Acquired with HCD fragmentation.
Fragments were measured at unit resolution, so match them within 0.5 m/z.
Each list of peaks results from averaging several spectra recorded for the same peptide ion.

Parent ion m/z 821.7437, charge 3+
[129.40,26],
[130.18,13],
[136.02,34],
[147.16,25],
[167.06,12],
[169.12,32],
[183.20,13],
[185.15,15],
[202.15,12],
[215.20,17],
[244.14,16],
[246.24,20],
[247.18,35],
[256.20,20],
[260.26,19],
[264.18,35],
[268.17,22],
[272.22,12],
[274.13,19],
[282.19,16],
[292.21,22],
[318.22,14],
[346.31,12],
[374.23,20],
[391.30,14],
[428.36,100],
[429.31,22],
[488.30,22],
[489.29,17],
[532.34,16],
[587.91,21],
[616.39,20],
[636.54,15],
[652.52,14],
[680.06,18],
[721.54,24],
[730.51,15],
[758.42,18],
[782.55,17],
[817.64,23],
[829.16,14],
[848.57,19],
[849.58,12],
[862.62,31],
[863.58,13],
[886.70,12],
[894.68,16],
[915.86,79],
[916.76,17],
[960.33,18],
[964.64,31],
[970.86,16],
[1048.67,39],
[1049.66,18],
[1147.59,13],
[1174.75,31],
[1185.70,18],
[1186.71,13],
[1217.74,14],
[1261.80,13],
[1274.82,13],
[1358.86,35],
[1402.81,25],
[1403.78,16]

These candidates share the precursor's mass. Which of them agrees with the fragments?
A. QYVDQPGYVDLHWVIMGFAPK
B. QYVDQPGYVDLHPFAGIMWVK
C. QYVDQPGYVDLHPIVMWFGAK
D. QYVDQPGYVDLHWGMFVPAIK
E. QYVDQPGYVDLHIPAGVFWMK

Answer D: QYVDQPGYVDLHWGMFVPAIK.

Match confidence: very strong
Ions assigned:
136.02	Imm-Y
147.16	y1
260.26	y2
264.18	a2
274.13	b2-H2O
292.21	b2
374.23	b3-NH3
391.30	b3
428.36	y4
429.31	y4 M+1
488.30	b4-H2O
616.39	b5-H2O
862.62	y8
863.58	y8 M+1
886.70	b15-H2O 2+
915.86	y16 2+
1048.67	y9
1049.66	y9 M+1
1147.59	b10-H2O
1185.70	y10
1186.71	y10 M+1